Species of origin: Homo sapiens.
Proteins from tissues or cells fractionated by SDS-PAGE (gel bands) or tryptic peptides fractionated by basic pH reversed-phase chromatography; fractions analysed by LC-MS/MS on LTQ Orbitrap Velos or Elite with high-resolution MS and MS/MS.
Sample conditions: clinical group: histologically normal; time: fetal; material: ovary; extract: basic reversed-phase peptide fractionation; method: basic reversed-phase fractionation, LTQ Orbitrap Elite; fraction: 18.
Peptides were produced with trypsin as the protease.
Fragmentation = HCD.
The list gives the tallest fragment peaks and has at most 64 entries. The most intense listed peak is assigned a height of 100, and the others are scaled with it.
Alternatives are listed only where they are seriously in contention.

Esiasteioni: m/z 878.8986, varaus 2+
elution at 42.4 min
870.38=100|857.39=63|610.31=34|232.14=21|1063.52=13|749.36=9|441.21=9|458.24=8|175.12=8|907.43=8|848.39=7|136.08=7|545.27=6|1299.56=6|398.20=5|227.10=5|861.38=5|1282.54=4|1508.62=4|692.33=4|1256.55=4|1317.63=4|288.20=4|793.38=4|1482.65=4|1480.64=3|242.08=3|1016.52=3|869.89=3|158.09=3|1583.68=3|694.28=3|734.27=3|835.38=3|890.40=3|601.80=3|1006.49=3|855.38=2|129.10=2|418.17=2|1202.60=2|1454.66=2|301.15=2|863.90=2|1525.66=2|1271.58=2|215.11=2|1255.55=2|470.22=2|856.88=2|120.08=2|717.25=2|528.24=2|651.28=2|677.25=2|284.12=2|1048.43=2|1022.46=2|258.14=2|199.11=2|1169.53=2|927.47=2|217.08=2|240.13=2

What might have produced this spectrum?
(carb)-SEYDRGVNTFSPEGR, probability 99%

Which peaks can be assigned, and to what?
120.08 -> imm(F); 136.08 -> imm(Y); 158.09 -> y1-NH3; 175.12 -> y1; 199.11 -> internal-PE-CO; 215.11 -> y2-NH3; 227.10 -> internal-PE; 232.14 -> y2; 242.08 -> b2-H2O; 284.12 -> internal-PEG; 441.21 -> y4-NH3; 458.24 -> y4; 528.24 -> y5-NH3; 545.27 -> y5; 601.80 -> y11-NH3^2; 610.31 -> y11^2; 677.25 -> b5-NH3; 692.33 -> y6; 694.28 -> b5; 734.27 -> b6-NH3; 749.36 -> y13^2; 793.38 -> y7; 869.89 -> precursor-H2O^2; 870.38 -> precursor-NH3^2; 890.40 -> y8-NH3; 907.43 -> y8; 1006.49 -> y9; 1048.43 -> b9-NH3; 1063.52 -> y10; 1202.60 -> y11-NH3; 1282.54 -> b11-NH3; 1299.56 -> b11; 1317.63 -> y12-NH3; 1508.62 -> b13-NH3; 1525.66 -> b13

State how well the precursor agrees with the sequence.
Calculated m/z: 878.8979; error: +0.8 ppm.

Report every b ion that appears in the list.
b5, b11 and b13.

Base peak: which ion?
The signal at m/z 870.38 corresponds to precursor-NH3^2, namely the whole peptide after loss of ammonia.